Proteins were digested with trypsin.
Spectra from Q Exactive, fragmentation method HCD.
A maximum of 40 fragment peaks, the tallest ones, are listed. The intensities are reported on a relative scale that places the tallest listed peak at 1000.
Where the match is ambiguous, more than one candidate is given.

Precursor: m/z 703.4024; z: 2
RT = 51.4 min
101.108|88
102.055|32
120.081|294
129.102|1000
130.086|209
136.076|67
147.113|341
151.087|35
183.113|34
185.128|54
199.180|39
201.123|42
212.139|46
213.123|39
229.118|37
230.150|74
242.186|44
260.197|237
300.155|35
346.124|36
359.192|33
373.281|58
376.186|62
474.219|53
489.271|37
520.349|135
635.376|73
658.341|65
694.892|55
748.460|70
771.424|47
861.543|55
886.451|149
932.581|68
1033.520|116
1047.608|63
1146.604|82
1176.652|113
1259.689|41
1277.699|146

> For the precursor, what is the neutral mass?
1404.790 Da, from (m/z − 1.00728) × 2.

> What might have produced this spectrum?
KTEDALIDFLLK [0.99]

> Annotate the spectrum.
  147.113 y1
  260.197 y2
  373.281 y3
  520.349 y4
  635.376 y5
  748.460 y6
  861.543 y7
  932.581 y8
  1047.608 y9
  1176.652 y10
  1277.699 y11
  230.150 b2
  359.192 b3
  474.219 b4
  658.341 b6
  771.424 b7
  886.451 b8
  1033.520 b9
  1146.604 b10
  1259.689 b11
  129.102 y1-H2O
  130.086 y1-NH3
  242.186 y2-H2O
  212.139 b2-H2O
  213.123 b2-NH3
  101.108 a1
  694.892 prec-NH3 2+
  185.128 int AL
  201.123 int ID-CO
  229.118 int ID
  300.155 int DAL
  346.124 int TED
  376.186 int IDF
  489.271 int LIDF
  102.055 imm(E)
  120.081 imm(F)

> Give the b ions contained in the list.
b2, b3, b4, b6, b7, b8, b9, b10 and b11.

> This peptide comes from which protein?
DUF1911 domain-containing protein (Cthe_2826, A3DJ96, Acetivibrio thermocellus), residues 131 to 142.

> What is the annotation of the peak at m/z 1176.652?
The peak at m/z 1176.652 comes from y10, that is, the last 10 residues (EDALIDFLLK), charge 1+.

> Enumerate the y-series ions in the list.
y1, y2, y3, y4, y5, y6, y7, y8, y9, y10 and y11.